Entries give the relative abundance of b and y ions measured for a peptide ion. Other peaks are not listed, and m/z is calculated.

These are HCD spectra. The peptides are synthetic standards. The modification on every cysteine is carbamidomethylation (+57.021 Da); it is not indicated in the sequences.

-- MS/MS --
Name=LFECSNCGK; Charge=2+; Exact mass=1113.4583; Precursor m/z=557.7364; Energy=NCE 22
    mz 854.313 intensity 100 <y7>
    mz 261.160 intensity 47 <b2>
    mz 725.271 intensity 36 <y6>
    mz 501.194 intensity 28 <y8++>
    mz 1001.382 intensity 16 <y8>
    mz 427.660 intensity 15 <y7++>
    mz 565.240 intensity 15 <y5>
    mz 390.202 intensity 11 <b3>
    mz 478.208 intensity 5 <y4>
    mz 204.134 intensity 4 <y2>
    mz 364.165 intensity 4 <y3>
    mz 550.233 intensity 4 <b4>
    mz 147.113 intensity 1 <y1>

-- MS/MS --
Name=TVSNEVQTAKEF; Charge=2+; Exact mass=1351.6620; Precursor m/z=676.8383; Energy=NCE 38
    mz 201.123 intensity 100 <b2>
    mz 423.224 intensity 55 <y3>
    mz 166.086 intensity 23 <y1>
    mz 494.261 intensity 21 <y4>
    mz 595.309 intensity 21 <y5>
    mz 1152.553 intensity 18 <y10>
    mz 531.241 intensity 13 <b5>
    mz 288.155 intensity 12 <b3>
    mz 723.367 intensity 12 <y6>
    mz 822.436 intensity 10 <y7>
    mz 402.198 intensity 8 <b4>
    mz 295.129 intensity 6 <y2>
    mz 951.478 intensity 4 <y8>
    mz 1065.521 intensity 3 <y9>
    mz 630.309 intensity 2 <b6>

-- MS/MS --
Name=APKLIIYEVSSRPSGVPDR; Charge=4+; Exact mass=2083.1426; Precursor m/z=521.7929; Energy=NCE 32
    mz 578.807 intensity 100 <y11++>
    mz 529.273 intensity 89 <y10++>
    mz 643.328 intensity 77 <y12++>
    mz 724.860 intensity 43 <y13++>
    mz 636.444 intensity 35 <b6>
    mz 523.360 intensity 28 <b5>
    mz 175.119 intensity 21 <y1>
    mz 485.757 intensity 13 <y9++>
    mz 727.373 intensity 11 <y7>
    mz 387.199 intensity 9 <y3>
    mz 410.276 intensity 9 <b4>
    mz 799.508 intensity 8 <b7>
    mz 928.550 intensity 8 <b8>
    mz 781.402 intensity 4 <y14++>
    mz 894.486 intensity 4 <y16++>
    mz 169.097 intensity 3 <b2>
    mz 194.103 intensity 2 <y3++>
    mz 297.192 intensity 2 <b3>
    mz 364.190 intensity 2 <y7++>
    mz 442.241 intensity 2 <y8++>
    mz 464.779 intensity 2 <b8++>

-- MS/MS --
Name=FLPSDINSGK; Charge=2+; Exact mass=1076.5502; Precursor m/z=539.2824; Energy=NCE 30
    mz 409.206 intensity 100 <y8++>
    mz 817.405 intensity 69 <y8>
    mz 720.352 intensity 23 <y7>
    mz 261.160 intensity 10 <b2>
    mz 633.320 intensity 10 <y6>
    mz 405.209 intensity 6 <y4>
    mz 518.293 intensity 6 <y5>
    mz 147.113 intensity 4 <y1>
    mz 291.166 intensity 2 <y3>
    mz 465.748 intensity 2 <y9++>

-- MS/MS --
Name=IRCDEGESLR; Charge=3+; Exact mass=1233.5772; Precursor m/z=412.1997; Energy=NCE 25
    mz 375.235 intensity 100 <y3>
    mz 561.299 intensity 75 <y5>
    mz 545.250 intensity 46 <b4>
    mz 504.278 intensity 31 <y4>
    mz 273.129 intensity 21 <b4++>
    mz 561.254 intensity 20 <y9++>
    mz 175.119 intensity 19 <y1>
    mz 674.293 intensity 19 <b5>
    mz 731.314 intensity 19 <b6>
    mz 337.650 intensity 15 <b5++>
    mz 288.203 intensity 14 <y2>
    mz 270.192 intensity 12 <b2>
    mz 366.161 intensity 7 <b6++>
    mz 430.223 intensity 6 <b3>
    mz 188.121 intensity 5 <y3++>
    mz 474.198 intensity 4 <b8++>
    mz 690.342 intensity 4 <y6>
    mz 430.682 intensity 3 <b7++>
    mz 215.615 intensity 2 <b3++>
    mz 281.153 intensity 2 <y5++>
    mz 483.203 intensity 2 <y8++>
    mz 860.357 intensity 2 <b7>

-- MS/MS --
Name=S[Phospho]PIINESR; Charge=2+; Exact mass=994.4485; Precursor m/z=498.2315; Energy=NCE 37
    mz 618.321 intensity 100 <y5>
    mz 505.237 intensity 32 <y4>
    mz 262.151 intensity 27 <y2>
    mz 731.405 intensity 26 <y6>
    mz 175.119 intensity 15 <y1>
    mz 378.142 intensity 5 <b3>
    mz 391.194 intensity 4 <y3>
    mz 414.732 intensity 3 <y7++>
    mz 828.457 intensity 3 <y7>

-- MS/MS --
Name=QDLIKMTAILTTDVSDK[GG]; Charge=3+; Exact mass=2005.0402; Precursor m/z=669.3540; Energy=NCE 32
    mz 463.215 intensity 100 <y3>
    mz 261.156 intensity 89 <y1>
    mz 376.183 intensity 57 <y2>
    mz 879.405 intensity 57 <y7>
    mz 901.481 intensity 50 <b8>
    mz 778.358 intensity 41 <y6>
    mz 1014.565 intensity 35 <b9>
    mz 562.283 intensity 31 <y4>
    mz 992.490 intensity 31 <y8>
    mz 677.310 intensity 30 <y5>
    mz 357.177 intensity 27 <b3>
    mz 244.093 intensity 22 <b2>
    mz 830.444 intensity 19 <b7>
    mz 470.261 intensity 16 <b4>
    mz 825.443 intensity 11 <y14++>
    mz 451.244 intensity 10 <b8++>
    mz 729.396 intensity 10 <b6>
    mz 339.159 intensity 9 <y5++>
    mz 1127.649 intensity 9 <b10>
    mz 507.786 intensity 8 <b9++>

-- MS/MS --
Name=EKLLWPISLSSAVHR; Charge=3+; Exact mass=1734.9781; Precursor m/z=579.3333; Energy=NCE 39
    mz 856.464 intensity 100 <y8>
    mz 656.347 intensity 85 <y6>
    mz 175.119 intensity 58 <y1>
    mz 569.315 intensity 45 <y5>
    mz 769.432 intensity 28 <y7>
    mz 482.283 intensity 24 <y4>
    mz 1066.600 intensity 23 <y10>
    mz 411.246 intensity 20 <y3>
    mz 258.145 intensity 18 <b2>
    mz 312.178 intensity 17 <y2>
    mz 670.392 intensity 16 <b5>
    mz 371.229 intensity 15 <b3>
    mz 969.548 intensity 13 <y9>
    mz 484.313 intensity 7 <b4>
    mz 533.804 intensity 7 <y10++>
    mz 285.161 intensity 5 <y5++>
    mz 328.677 intensity 5 <y6++>
    mz 967.561 intensity 5 <b8>
    mz 767.445 intensity 4 <b6>
    mz 384.226 intensity 3 <b6++>
    mz 626.844 intensity 3 <y11++>